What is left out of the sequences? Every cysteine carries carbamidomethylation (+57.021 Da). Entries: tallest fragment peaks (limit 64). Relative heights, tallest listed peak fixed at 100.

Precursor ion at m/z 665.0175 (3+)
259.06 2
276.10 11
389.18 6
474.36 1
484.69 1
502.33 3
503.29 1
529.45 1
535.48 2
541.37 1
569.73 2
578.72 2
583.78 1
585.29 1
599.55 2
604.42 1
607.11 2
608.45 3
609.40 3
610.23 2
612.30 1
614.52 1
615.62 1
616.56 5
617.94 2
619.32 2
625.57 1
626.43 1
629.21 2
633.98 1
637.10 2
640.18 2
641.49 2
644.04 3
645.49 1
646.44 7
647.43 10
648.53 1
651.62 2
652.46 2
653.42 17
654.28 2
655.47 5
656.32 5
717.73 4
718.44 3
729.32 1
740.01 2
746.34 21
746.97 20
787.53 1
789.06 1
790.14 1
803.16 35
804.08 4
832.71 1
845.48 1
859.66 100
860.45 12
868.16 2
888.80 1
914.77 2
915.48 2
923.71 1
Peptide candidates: {"FQLLGEAYQVLSDPEKR": "99%"}
PTMs: none; Theoretical neutral mass: 1992.0316 Da; Precursor error: -0.5 ppm; Intensity explained: 59%; From protein: J domain-containing protein (KP509_33G054800, A0A8T2QPT0); Protein positions: 48-64; Organism: Ceratopteris richardii; Order not fixed by the main ion series: F1-Q2, Y8-R17
Ion assignments:
ion	m/z
y15^2+	859.66
y14^2+	803.16
y13^2+	746.34
y11^2+	653.42
b2	276.10
b3	389.18
y12^2+	717.73
b4	502.33
b2-17	259.06
y10^2+	617.94
b4 M+1	503.29

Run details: The sample derives from Ceratopteris richardii. Conditions of this sample: run type: fraction series; material: frond extract; extract: native extract, size exclusion chromatography. Enzymatic digestion was performed using trypsin. Instrument: Orbitrap Fusion. Low-resolution MS/MS; allow 0.5 m/z on fragment masses.